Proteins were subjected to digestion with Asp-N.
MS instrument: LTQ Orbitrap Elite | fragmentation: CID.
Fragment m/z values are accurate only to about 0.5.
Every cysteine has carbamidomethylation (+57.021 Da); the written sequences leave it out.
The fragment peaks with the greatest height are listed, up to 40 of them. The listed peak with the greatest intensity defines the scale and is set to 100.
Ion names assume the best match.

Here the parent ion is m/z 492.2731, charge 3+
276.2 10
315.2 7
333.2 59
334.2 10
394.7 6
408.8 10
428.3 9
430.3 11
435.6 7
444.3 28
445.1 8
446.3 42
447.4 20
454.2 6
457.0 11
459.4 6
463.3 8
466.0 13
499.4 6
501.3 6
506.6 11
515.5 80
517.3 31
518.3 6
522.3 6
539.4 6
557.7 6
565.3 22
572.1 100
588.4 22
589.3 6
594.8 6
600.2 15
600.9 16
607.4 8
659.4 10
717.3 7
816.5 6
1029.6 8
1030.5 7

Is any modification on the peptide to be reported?
No, none.

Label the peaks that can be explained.
| m/z | ion |
|---|---|
| 276.2 | y2 |
| 315.2 | y3-H2O |
| 333.2 | y3 |
| 408.8 | b7++ |
| 428.3 | y4-H2O |
| 444.3 | b8++ |
| 446.3 | y4 |
| 499.4 | y5-H2O |
| 506.6 | b10-H2O++ or b10-NH3++ |
| 515.5 | b10++ |
| 517.3 | y5 |
| 518.3 | y5 iso1 |
| 572.1 | b11++ |
| 588.4 | y6 |
| 589.3 | y6 iso1 |
| 600.2 | b12++ |
| 659.4 | y7 |
| 717.3 | b6 |
| 816.5 | b7 |
| 1029.6 | b10 |

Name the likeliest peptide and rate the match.
DTKQLMVAAAIGTR
Match confidence: 99%

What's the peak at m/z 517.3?
Assignment for m/z 517.3: y5, i.e. the last 5 residues (AIGTR), charge 1+.

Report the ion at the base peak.
m/z 572.1 is due to b11++, that is, the first 11 residues (DTKQLMVAAAI), charge 2+.